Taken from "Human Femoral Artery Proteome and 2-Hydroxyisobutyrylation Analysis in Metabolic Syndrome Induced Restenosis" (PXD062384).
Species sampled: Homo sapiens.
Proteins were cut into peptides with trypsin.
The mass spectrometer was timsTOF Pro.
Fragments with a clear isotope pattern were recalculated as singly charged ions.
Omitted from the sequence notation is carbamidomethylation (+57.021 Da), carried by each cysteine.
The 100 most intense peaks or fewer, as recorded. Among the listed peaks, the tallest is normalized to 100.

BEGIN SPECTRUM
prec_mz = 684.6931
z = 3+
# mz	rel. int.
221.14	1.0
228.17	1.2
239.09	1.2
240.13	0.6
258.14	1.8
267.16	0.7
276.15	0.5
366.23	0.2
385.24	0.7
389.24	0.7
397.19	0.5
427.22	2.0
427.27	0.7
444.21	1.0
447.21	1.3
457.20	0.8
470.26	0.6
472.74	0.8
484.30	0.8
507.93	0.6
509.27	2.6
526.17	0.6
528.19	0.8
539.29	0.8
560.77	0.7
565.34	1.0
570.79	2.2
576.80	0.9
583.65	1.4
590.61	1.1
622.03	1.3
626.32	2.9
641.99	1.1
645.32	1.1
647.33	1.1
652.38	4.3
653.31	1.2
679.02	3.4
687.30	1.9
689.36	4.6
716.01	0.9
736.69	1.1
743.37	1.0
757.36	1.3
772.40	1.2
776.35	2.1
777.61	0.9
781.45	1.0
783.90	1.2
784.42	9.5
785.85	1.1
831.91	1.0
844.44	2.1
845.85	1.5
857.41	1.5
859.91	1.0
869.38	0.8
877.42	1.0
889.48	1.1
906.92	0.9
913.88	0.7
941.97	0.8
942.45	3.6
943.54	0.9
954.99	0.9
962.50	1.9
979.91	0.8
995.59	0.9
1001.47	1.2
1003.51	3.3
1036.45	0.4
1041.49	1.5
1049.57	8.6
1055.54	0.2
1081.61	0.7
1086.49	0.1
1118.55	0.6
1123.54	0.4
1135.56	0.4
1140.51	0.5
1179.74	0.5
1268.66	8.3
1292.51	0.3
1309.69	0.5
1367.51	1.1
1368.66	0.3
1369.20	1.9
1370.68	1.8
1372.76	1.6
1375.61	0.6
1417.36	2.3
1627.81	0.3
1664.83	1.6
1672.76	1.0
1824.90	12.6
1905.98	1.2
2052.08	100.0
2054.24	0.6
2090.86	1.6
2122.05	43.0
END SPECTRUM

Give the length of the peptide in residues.
17 residues.

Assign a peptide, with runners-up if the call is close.
1) KVHFFTQDHKPSNPLEK - high

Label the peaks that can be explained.
228.17 b2, 258.14 y2-H2O, 276.15 y2, 389.24 y3, 570.79 b9^2+, 626.32 b10-NH3^2+, 679.02 parent-NH3^3+, 783.90 b13^2+, 784.42 y7, 844.44 y14^2+, 962.50 y16^2+, 1003.51 b8, 1049.57 y9, 1123.54 b9-NH3, 1268.66 b10, 1824.90 y15, 1905.98 b16, 2052.08 parent

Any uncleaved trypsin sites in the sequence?
No cut occurred after K1, so the count is 1.